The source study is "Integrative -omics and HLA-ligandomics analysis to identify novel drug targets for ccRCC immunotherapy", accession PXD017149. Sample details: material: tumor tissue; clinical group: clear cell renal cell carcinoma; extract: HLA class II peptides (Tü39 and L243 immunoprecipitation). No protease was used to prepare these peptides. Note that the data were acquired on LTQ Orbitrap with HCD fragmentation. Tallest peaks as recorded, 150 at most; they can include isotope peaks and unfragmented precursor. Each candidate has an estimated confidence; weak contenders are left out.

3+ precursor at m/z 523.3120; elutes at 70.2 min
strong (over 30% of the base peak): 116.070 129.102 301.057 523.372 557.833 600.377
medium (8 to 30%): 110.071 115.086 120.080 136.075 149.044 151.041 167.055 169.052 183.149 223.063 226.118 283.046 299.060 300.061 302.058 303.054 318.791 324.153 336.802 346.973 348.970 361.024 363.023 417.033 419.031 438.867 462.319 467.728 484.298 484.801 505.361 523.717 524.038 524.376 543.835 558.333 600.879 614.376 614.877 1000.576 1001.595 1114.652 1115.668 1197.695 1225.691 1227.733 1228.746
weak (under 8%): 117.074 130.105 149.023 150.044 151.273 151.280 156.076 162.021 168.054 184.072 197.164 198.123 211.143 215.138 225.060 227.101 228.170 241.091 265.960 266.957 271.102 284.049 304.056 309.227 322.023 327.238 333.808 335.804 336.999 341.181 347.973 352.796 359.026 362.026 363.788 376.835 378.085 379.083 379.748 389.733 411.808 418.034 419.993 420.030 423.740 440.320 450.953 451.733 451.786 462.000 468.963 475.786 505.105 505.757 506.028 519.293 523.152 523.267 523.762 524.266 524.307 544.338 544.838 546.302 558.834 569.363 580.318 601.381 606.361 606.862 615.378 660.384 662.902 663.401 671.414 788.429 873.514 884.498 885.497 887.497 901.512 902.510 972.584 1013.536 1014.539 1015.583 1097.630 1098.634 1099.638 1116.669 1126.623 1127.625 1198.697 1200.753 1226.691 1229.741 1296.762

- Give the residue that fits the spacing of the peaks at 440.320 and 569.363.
  The interval measures 129.043 and matches glutamate (E), residue mass 129.043.

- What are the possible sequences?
  KVVLELERFLPQP (confidence 0.99)

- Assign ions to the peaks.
  116.070  y1
117.074  y1 isotope
120.080  F immonium
211.143  b2-NH3
226.118  y2-H2O
227.101  y2-NH3
228.170  b2
309.227  b3-H2O
324.153  y3-NH3
327.238  b3
341.181  y3
440.320  b4
475.786  b8-NH3^2+
484.298  b8^2+
484.801  b8^2+ isotope
546.302  internal-LERF
557.833  b9^2+
558.333  b9^2+ isotope
558.834  b9^2+ 2nd isotope
569.363  b5
614.376  b10^2+
614.877  b10^2+ isotope
615.378  b10^2+ 2nd isotope
662.902  b11^2+
663.401  b11^2+ isotope
1097.630  b9-NH3
1098.634  b9-NH3 isotope
1099.638  b9-NH3 2nd isotope
1114.652  b9
1227.733  b10
1228.746  b10 isotope
1229.741  b10 2nd isotope

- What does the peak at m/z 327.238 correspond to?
  The peak at m/z 327.238 is the ion b3, which here means the first 3 residues (KVV), charge 1+.